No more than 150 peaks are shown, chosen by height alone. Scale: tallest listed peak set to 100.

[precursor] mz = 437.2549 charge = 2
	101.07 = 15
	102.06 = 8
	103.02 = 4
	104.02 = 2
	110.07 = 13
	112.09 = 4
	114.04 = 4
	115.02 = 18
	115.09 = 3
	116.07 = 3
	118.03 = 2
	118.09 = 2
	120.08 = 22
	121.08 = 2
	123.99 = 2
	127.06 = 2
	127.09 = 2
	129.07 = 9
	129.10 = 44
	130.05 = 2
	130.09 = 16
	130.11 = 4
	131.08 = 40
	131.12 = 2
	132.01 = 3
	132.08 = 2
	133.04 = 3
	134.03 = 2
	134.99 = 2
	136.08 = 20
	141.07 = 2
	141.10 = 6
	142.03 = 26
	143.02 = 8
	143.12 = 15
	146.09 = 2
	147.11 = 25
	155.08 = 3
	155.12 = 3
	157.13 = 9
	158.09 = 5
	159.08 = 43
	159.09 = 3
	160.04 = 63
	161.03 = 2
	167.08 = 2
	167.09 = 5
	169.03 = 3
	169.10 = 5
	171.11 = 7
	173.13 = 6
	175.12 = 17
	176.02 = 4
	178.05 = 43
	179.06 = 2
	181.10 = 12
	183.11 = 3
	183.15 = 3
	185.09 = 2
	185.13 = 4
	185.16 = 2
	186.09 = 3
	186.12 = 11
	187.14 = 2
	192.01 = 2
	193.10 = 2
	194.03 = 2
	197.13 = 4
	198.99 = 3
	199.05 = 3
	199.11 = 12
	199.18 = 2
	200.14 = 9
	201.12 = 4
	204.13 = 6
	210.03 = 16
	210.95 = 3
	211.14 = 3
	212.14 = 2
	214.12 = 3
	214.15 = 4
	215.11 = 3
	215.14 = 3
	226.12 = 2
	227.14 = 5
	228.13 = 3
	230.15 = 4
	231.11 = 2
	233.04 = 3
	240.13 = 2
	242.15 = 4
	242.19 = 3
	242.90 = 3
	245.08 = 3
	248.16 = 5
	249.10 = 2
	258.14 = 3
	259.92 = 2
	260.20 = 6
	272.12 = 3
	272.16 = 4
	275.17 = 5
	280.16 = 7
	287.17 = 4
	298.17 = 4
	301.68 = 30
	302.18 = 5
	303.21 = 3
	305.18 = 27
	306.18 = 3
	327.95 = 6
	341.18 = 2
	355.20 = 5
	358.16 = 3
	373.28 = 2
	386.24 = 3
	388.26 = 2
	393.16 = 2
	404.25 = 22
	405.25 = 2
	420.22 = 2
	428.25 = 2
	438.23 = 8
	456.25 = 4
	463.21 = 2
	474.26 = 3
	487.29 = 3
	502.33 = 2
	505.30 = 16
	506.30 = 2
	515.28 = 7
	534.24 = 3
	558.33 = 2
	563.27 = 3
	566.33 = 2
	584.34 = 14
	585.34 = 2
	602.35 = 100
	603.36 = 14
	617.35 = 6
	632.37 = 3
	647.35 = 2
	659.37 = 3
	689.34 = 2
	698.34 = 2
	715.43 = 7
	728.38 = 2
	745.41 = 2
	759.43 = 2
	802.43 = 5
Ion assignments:
129.10 y1-H2O
130.09 y1-NH3
130.11 y1-H2O 13C
131.08 a2
141.07 b2-H2O
147.11 y1
159.08 b2
230.15 y2-H2O
240.13 int TVG-H2O
248.16 y2
258.14 int TVG
272.16 b3
280.16 int PTV-H2O
287.17 y3-H2O
298.17 int PTV
301.68 y6++
302.18 y6++ 13C
305.18 y3
306.18 y3 13C
355.20 int PTVG
386.24 y4-H2O
404.25 y4
405.25 y4 13C
428.25 parent-H2O++
456.25 int PTVGT
487.29 y5-H2O
505.30 y5
506.30 y5 13C
584.34 y6-H2O
585.34 y6-H2O 13C
602.35 y6
603.36 y6 13C
715.43 y7
Best candidate: SAIPTVGTK
P(correct): 99%
Modifications: none
Bonds covered: 7 of 8
Observed mass: 872.495 Da

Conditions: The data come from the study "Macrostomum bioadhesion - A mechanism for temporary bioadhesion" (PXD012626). Sample from Macrostomum lignano. Sample conditions: strain: DV1; material: adhesive footprints. Digestion protease: trypsin. The measurements used Q Exactive as the mass spectrometer and HCD for fragmentation.